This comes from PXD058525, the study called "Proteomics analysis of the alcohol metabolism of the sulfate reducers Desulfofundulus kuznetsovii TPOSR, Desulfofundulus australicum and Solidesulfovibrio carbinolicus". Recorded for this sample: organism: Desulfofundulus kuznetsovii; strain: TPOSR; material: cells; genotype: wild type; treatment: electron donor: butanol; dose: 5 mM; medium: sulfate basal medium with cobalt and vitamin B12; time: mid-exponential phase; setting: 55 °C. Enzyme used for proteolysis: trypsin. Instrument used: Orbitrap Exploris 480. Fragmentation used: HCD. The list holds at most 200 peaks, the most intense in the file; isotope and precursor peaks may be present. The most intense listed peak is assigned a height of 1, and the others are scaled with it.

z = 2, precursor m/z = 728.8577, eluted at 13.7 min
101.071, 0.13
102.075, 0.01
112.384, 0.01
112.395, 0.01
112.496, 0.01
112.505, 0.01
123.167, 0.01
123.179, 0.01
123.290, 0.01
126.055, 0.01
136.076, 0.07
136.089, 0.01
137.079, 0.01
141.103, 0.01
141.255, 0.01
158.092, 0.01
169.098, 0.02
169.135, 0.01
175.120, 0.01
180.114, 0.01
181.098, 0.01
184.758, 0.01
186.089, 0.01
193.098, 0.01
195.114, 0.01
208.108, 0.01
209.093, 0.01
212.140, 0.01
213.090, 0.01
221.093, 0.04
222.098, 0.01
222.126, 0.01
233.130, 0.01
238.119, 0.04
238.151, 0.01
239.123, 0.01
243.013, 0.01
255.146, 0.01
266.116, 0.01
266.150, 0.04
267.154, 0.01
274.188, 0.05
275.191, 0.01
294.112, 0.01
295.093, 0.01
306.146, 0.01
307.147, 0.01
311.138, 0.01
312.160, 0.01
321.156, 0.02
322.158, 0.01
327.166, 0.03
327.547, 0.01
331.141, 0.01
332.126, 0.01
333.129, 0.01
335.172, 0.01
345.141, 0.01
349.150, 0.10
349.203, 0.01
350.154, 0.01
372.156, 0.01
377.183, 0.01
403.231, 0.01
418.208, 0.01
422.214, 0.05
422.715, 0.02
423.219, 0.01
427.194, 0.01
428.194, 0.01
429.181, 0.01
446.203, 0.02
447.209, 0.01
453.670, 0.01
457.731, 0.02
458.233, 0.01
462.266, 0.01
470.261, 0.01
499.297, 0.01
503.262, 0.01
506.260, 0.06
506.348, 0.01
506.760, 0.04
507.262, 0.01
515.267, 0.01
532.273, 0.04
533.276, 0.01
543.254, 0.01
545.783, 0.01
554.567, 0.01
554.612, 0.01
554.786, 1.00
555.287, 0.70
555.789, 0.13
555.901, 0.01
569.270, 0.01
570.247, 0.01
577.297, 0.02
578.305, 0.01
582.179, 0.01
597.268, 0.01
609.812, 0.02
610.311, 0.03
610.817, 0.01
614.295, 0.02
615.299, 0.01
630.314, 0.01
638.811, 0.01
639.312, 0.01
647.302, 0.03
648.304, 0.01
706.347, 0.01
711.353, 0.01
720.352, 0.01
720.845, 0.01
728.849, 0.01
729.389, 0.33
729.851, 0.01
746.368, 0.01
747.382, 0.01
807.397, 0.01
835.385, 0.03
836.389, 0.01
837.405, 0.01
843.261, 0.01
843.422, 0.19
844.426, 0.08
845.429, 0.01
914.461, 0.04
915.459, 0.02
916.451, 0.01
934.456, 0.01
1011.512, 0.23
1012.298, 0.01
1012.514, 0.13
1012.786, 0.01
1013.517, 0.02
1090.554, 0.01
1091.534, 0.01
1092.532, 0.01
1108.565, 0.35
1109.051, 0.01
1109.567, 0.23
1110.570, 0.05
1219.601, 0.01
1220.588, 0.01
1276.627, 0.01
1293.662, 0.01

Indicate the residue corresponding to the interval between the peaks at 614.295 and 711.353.
Gap: 97.058 | Match: proline (P) | Residue mass: 97.053

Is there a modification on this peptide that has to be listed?
No, nothing to report.

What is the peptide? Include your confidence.
YGQPPAPVDEEVR [firm, 99%]

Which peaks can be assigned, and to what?
immonium Q	101.071
immonium Q 13C	102.075
immonium Y	136.076
immonium Y 13C	137.079
PA-CO internal	141.103
y1-NH3	158.092
PA internal	169.098
y1	175.120
GQ internal	186.089
a2	193.098
PP internal	195.114
b2	221.093
b2 13C	222.098
PPA internal	266.150
PPA internal 13C	267.154
y2	274.188
y2 13C	275.191
a3	321.156
a3 13C	322.158
b3-H2O	331.141
b3-NH3	332.126
b3-NH3 13C	333.129
b3	349.150
b3 13C	350.154
y3	403.231
a4	418.208
y7(2+)	422.214
y7(2+) 13C	422.715
y7(2+) 13C2	423.219
b4-H2O	428.194
b4-NH3	429.181
b4	446.203
b4 13C	447.209
y8(2+)	457.731
y8(2+) 13C	458.233
y9(2+)	506.260
y9(2+) 13C	506.760
y9(2+) 13C2	507.262
y4	532.273
y4 13C	533.276
b5	543.254
y10-H2O(2+)	545.783
y10(2+)	554.786
y10(2+) 13C	555.287
y10(2+) 13C2	555.789
PPAPVD internal	577.297
PPAPVD internal 13C	578.305
b6-NH3	597.268
y11-H2O(2+)	609.812
y11-H2O(2+) 13C	610.311
y11-H2O(2+) 13C2	610.817
b6	614.295
b6 13C	615.299
y12-NH3(2+)	638.811
y12-NH3(2+) 13C	639.312
y5	647.302
y5 13C	648.304
b7	711.353
prec-NH3(2+)	720.352
y6	746.368
y7	843.422
y7 13C	844.426
y7 13C2	845.429
y8	914.461
y8 13C	915.459
y9	1011.512
y9 13C	1012.514
y9 13C2	1013.517
y10-H2O	1090.554
y10-NH3	1091.534
y10-NH3 13C	1092.532
y10	1108.565
y10 13C	1109.567
y10 13C2	1110.570
y11-NH3	1219.601
y12-NH3	1276.627

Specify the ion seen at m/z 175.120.
That peak, m/z 175.120, is y1: the last residue (R), charge 1+.